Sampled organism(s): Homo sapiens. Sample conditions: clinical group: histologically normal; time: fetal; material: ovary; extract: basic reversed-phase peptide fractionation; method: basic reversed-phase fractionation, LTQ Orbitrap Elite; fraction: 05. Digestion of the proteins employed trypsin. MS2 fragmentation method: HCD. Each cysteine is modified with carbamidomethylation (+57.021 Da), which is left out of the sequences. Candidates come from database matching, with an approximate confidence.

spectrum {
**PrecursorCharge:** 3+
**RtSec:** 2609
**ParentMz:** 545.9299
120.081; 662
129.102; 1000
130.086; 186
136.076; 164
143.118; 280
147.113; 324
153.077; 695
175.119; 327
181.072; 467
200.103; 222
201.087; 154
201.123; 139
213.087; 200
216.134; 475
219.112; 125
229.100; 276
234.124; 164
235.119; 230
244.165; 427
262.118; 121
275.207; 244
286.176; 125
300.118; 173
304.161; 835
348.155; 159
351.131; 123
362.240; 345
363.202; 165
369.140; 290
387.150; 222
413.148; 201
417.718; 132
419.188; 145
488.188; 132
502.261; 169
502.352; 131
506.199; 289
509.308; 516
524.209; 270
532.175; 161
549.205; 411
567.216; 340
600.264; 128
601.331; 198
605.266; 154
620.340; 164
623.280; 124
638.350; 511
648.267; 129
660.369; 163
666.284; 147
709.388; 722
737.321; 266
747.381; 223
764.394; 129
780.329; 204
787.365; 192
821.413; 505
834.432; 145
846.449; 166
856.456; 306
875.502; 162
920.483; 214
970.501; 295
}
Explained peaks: 147.113 -> y1 +K | 275.207 -> y2 +K | 362.240 -> y3 +S | 509.308 -> y4 +F | 638.350 -> y5 +E | 709.388 -> y6 +A | 856.456 -> y7 +F | 970.501 -> y8 +N | 181.072 -> b1 +(carb)-H | 567.216 -> b5 | 666.284 -> b6 +V | 780.329 -> b7 +N | 129.102 -> y1-18 | 130.086 -> y1-17 | 620.340 -> y5-18 | 549.205 -> b5-18 | 153.077 -> a1 | 300.118 -> int PDS | 348.155 -> int FAE | 363.202 -> int FSK | 387.150 -> int PDSS | 600.264 -> int PDSSVN | 120.081 -> immonium F
Candidate peptides:
  (carb)-HPDSSVNFAEFSKK [99%]
Modifications: carbamylation on the N-terminus; Formula: C72H106N20O24; Monoisotopic mass: 1634.7689 Da; Precursor mass error: -0.6 ppm; Organism: Homo sapiens; Measured neutral mass: 1634.768 Da